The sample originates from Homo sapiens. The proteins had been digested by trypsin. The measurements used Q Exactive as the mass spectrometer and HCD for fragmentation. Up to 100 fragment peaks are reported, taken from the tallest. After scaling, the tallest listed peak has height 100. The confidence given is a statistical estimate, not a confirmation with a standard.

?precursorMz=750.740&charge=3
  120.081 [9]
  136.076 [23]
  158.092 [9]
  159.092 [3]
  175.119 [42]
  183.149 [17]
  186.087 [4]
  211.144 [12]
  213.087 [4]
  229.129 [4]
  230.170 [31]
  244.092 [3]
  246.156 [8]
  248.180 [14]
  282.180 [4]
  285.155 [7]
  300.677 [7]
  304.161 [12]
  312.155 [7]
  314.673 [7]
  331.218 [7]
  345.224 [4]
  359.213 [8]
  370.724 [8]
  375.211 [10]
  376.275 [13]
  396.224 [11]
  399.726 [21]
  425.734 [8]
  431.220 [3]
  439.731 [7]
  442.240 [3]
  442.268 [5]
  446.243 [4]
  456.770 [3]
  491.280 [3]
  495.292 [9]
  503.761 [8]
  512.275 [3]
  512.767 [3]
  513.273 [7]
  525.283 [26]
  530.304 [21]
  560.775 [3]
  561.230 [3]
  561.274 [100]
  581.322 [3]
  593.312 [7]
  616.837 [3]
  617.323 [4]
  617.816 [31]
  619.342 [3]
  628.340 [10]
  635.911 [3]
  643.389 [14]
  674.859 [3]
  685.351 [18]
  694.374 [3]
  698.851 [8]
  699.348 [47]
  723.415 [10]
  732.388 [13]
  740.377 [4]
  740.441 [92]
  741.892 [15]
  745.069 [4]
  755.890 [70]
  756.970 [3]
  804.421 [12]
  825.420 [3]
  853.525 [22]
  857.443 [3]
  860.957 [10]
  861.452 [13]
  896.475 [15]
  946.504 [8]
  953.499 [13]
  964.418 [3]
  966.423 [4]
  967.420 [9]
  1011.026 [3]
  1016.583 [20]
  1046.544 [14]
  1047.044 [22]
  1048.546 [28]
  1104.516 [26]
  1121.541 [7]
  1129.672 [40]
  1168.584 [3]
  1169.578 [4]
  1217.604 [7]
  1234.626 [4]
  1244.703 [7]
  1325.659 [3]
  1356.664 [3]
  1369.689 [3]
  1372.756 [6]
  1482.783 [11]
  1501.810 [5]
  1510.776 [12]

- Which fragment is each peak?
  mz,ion
175.119,y1 +R
246.156,y2 +A
345.224,y3 +V
530.304,y5 +AN
643.389,y6 +I
740.441,y7 +P
370.724,y7(2+)
853.525,y8 +L
1016.583,y9 +Y
1129.672,y10 +I
1244.703,y11 +D
1372.756,y12 +Q
1501.810,y13 +E
946.504,y16(2+) +SFR
359.213,b1 +[+229.1629]-E
446.243,b2 +S
593.312,b3 +F
375.211,b4(2+) +R
439.731,b5(2+) +E
503.761,b6(2+) +Q
1121.541,b7 +D
561.274,b7(2+)
1234.626,b8 +I
617.816,b8(2+)
699.348,b9(2+) +Y
1510.776,b10 +L
755.890,b10(2+)
804.421,b11(2+) +P
860.957,b12(2+) +I
896.475,b13(2+) +A
953.499,b14(2+) +N
158.092,y1-17
229.129,y2-17
442.240,y4-17
513.273,y5-17
723.415,y7-17
732.388,b4-17
431.220,b5-17(2+)
1104.516,b7-17
1217.604,b8-17
331.218,a1
1482.783,a10
745.069,p-17(3+)
183.149,LP-28 internal
186.087,AN internal
211.144,LP internal
244.092,QD internal
282.180,PIA internal
285.155,ANV internal
396.224,PIAN internal
495.292,PIANV internal
120.081,immonium F
136.076,immonium Y
230.170,whole tag
861.452,b12(2+)+i

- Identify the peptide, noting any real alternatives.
  [+229.1629]-ESFREQDIYLPIANVAR
ID confidence: 99%
Probable second peptide in the scan: [+229.1629]-GFGHIGIAVPDVYSAC[+57.0215]K[+229.1629]/3 at m/z 750.41, with y1 376.275, b3 491.280, b4 628.340, y4 694.374, y5 857.443, y8 1168.584